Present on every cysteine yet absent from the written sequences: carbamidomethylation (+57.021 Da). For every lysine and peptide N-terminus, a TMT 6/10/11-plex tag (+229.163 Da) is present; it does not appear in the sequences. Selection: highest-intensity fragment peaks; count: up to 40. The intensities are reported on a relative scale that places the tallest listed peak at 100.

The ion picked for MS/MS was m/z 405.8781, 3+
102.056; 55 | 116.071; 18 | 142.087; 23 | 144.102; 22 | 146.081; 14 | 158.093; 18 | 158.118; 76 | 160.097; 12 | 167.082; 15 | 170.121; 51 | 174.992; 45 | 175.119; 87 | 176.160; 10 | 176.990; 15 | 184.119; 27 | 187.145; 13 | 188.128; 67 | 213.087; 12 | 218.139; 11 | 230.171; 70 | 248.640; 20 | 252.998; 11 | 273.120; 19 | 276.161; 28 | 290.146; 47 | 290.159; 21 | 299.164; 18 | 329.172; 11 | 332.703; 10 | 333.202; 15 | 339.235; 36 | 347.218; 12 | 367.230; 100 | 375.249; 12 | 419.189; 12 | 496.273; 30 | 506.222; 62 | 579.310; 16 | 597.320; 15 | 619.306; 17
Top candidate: HETLSEDR (confidence 0.99)
Theoretical neutral mass: 1214.6094 Da
Precursor mass error: +2.5 ppm
Matched intensity: 57%
Backbone bonds with an ion: 7 of 7
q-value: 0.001
Source protein: Mitogen-activated protein kinase 12 (Mapk12, O08911)
Position in protein: 122-129
Protein's organism: Mus musculus
Labelled peaks: 102.056 (E immonium); 158.093 (y1-17); 175.119 (y1); 184.119 (b1^2+); 230.171 (intact tag); 248.640 (b2^2+); 273.120 (y2-17); 290.146 (y2); 290.159 (b3-18^2+); 299.164 (b3^2+); 339.235 (a1); 367.230 (b1); 419.189 (y3); 496.273 (b2); 506.222 (y4); 579.310 (b3-18); 597.320 (b3); 619.306 (y5)

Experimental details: This sample is of Mus musculus origin. Recorded for this sample: strain: C57BL/6 background; material: tibialis anterior muscle; health: mixed: healthy and Duchenne muscular dystrophy models; time: 16 weeks of age; multiplexed genotypes: wild type, mdx, mdx52 (3 mice each); fraction: IEF fraction 56. Digestion protease: trypsin. MS2 spectra: HCD, acquired on Q Exactive.